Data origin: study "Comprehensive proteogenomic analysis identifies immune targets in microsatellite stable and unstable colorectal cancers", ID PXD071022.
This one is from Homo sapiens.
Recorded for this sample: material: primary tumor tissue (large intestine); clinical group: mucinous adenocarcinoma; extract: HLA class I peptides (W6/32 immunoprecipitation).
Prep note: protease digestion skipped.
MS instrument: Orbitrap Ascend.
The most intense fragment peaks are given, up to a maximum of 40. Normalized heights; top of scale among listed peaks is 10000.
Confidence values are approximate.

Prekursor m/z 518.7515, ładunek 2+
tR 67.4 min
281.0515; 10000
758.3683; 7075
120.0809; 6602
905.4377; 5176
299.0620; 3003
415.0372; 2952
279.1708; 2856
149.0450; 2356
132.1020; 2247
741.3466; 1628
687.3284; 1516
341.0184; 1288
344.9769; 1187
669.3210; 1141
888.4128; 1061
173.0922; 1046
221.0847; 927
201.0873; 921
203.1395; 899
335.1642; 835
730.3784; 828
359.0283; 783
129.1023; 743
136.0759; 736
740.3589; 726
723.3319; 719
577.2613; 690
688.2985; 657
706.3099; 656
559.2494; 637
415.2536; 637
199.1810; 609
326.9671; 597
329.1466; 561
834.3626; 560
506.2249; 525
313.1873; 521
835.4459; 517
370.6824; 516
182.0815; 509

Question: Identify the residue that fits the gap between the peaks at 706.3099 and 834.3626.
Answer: The peaks are 128.0527 apart, matching glutamine (Q) with residue mass 128.0586.

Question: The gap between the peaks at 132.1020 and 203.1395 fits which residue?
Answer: The spacing comes out at 71.0375. That corresponds to alanine (A), residue mass 71.0371.

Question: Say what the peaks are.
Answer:
120.0809  F immonium
132.1020  y1
173.0922  a2
201.0873  b2
203.1395  y2
577.2613  b5
688.2985  b6-18
706.3099  b6
559.2494  b5-18
329.1466  b3
834.3626  b7
506.2249  int EQTF
313.1873  y3-18

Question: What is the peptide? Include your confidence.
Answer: AEQTFEQAI
ID confidence: 0.99
Alternatives: n/a

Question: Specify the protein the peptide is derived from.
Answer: M-phase inducer phosphatase 2 (CDC25B, P30305), residues 124 to 132.